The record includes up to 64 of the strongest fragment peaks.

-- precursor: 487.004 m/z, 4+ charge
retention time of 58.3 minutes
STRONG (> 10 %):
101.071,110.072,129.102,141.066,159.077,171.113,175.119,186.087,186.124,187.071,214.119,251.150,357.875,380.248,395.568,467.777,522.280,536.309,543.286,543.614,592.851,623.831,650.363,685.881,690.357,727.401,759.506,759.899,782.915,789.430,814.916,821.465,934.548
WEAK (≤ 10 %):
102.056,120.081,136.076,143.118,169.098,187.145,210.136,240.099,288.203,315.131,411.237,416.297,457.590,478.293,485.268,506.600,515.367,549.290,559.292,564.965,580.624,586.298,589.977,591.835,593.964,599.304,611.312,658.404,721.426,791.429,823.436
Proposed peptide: LGEQM(ox)ADLHLYNQKLR
Confidence in the match: 99%
Chemical formula: C84H137N25O26S
Calculated mass: 1943.9887 Da
Matched intensity: 36%
Bond coverage: 14 of 15
Taxon: Homo sapiens
Measured neutral mass: 1943.987 Da
Order taken from the database: N12-Q13
Assignments:
imm. Q	101.071
imm. E	102.056
imm. H	110.072
imm. Y	136.076
a(2)	143.118
b(2)	171.113
y(1)	175.119
y(2)	288.203
int(GEQ)	315.131
y(8)(3+)	357.875
y(9)(3+)	395.568
y(6)(2+)	411.237
y(3)	416.297
y(11)(3+)	457.590
y(7)(2+)	467.777
y(12)(3+)	506.600
y(8)(2+)	536.309
y(13)(3+)	549.290
y(9)(2+)	592.851
y(15)(3+)	611.312
y(10)(2+)	650.363
y(5)	658.404
y(11)(2+)	685.881
y(13)-64(2+)	791.429
y(13)-17(2+)	814.916
y(6)	821.465
y(13)(2+)	823.436
y(7)	934.548

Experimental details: The sample originates from Homo sapiens. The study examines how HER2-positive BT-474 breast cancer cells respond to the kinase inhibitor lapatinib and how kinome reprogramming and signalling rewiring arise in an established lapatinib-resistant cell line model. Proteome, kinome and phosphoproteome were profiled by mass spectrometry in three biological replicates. Sample details: material: cultured breast cancer cells. The proteins underwent trypsin digestion. The data were collected using HCD fragmentation.